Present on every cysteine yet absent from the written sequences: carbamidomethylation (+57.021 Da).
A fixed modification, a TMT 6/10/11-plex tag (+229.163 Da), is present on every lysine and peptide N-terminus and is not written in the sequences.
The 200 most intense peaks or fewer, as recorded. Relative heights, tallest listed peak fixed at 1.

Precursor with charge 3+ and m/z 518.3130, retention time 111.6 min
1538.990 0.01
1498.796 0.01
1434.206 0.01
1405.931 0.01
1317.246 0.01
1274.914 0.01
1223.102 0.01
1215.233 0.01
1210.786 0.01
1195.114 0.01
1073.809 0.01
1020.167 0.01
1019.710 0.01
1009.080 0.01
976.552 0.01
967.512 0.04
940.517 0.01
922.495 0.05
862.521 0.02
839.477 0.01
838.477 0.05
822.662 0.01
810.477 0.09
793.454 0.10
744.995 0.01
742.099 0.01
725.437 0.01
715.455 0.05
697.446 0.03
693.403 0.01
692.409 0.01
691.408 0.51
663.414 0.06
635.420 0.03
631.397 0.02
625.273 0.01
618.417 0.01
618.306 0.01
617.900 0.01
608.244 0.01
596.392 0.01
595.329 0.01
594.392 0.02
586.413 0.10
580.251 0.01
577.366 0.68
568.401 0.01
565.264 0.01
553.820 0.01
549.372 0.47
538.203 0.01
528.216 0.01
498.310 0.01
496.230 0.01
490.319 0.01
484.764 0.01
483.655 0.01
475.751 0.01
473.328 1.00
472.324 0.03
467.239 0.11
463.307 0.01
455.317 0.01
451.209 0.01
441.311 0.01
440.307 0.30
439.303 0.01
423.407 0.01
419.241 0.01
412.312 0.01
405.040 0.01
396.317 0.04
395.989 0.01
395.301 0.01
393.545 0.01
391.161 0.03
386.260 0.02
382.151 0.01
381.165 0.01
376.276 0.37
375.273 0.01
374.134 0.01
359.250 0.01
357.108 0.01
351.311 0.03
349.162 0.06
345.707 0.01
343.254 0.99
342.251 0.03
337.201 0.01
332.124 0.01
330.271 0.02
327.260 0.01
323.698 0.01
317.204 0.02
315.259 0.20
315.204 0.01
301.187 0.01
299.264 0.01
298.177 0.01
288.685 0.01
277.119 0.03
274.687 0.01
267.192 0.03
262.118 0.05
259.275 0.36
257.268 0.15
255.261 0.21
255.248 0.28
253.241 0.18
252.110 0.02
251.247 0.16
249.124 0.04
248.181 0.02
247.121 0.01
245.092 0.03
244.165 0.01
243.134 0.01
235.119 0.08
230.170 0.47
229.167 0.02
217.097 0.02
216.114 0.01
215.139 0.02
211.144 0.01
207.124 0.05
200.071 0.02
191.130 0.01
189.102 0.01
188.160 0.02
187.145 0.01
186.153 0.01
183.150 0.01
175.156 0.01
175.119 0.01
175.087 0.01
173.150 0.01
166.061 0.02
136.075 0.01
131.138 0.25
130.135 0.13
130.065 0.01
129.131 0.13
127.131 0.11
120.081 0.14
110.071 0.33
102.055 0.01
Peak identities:
376.276: y1 +K
473.328: y2 +P
586.413: y3 +L
715.455: y4 +E
862.521: y5 +F
976.552: y6 +N
490.319: b2 +FL
577.366: b3 +S
691.408: b4 +N
838.477: b5 +F
967.512: b6 +E
359.250: y1-NH3
455.317: y2-H2O
568.401: y3-H2O
697.446: y4-H2O
810.477: a5
391.161: NFE internal
102.055: immonium E
120.081: immonium F
230.170: whole tag
127.131: reporter ion
129.131: reporter ion
130.135: reporter ion
131.138: reporter ion
692.409: b4 isotope
839.477: b5 isotope
Candidate: FLSNFELPK (prob. 0.85); or another sequence or form (prob. 0.15)
Modifications: only the fixed ones
Chemical formula: C69[13C]8H119N13[15N]2O18
Matched intensity: 44%
Backbone bonds with an ion: 7 of 8
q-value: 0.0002
Measured neutral mass: 1551.917 Da
Order not fixed by the main ion series: F1-L2

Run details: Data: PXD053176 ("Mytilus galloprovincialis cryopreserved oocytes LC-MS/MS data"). Origin (species): Mytilus galloprovincialis. Recorded for this sample: material: oocytes; multiplexed conditions: seawater control, DMSO 1.5 M, ethylene glycol 1.5 M, each cryoprotectant with flash freezing or monitored slow freezing; fraction: 6. Proteolysis was carried out with trypsin. The mass spectrometer was LTQ Orbitrap Elite.